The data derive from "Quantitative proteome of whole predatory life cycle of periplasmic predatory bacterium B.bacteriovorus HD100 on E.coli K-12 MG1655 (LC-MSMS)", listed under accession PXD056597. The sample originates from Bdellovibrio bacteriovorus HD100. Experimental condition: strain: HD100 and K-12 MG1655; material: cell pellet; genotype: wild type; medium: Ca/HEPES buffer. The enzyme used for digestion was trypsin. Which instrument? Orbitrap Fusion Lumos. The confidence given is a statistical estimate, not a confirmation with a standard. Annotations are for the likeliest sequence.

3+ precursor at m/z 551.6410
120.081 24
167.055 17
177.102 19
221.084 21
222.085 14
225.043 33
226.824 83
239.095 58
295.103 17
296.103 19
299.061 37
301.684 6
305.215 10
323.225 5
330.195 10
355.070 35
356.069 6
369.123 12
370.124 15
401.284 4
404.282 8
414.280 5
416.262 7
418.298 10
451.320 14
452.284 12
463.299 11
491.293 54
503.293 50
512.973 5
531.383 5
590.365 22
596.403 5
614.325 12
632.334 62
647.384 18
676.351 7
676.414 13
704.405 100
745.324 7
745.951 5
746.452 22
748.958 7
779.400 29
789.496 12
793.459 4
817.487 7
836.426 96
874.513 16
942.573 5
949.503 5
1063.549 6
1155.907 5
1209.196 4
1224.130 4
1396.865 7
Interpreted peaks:
416.26 → y3 +QIR
503.29 → y4 +S
632.33 → y5 +E
779.40 → y6 +F
836.43 → y7 +G
949.50 → y8 +I
1063.55 → y10 +GG
491.29 → b1 +(+304.21)-W
590.37 → b2 +V
647.38 → b3 +G
704.41 → b4 +G
817.49 → b5 +I
874.51 → b6 +G
614.33 → y5-18
463.30 → a1
676.41 → a4
789.50 → a5
120.08 → imm. F
305.22 → whole tag
First choice: (+304.21)-WVGGIGFESQIR, high
Formula: C70[13C]7H118N18[15N]2O20 | Calculated monoisotopic mass: 1651.9007 Da | Mass error: +0.3 ppm | Intensity explained: 50% | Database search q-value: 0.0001